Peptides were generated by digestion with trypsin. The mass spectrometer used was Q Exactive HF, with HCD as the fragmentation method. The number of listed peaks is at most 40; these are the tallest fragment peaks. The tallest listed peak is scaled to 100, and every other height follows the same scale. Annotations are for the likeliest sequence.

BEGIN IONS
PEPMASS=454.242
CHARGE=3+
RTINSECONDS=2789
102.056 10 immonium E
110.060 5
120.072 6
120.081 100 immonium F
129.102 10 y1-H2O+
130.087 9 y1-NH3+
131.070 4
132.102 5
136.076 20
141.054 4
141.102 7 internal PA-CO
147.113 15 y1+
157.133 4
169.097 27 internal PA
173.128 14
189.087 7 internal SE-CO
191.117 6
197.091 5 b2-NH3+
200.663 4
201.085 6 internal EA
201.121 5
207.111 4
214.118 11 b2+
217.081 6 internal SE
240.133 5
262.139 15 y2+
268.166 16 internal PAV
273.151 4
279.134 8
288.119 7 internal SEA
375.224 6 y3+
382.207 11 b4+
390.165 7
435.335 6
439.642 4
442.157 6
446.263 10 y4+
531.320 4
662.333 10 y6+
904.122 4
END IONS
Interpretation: VNPAVAFSEALDK
Confidence: near certain
Chemical formula: C61H97N15O20; Matched intensity: 69%; Backbone bonds with an ion: 7 of 12; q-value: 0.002; Order taken from the database: V1-N2, P3-A4, V5-F7, S8-E9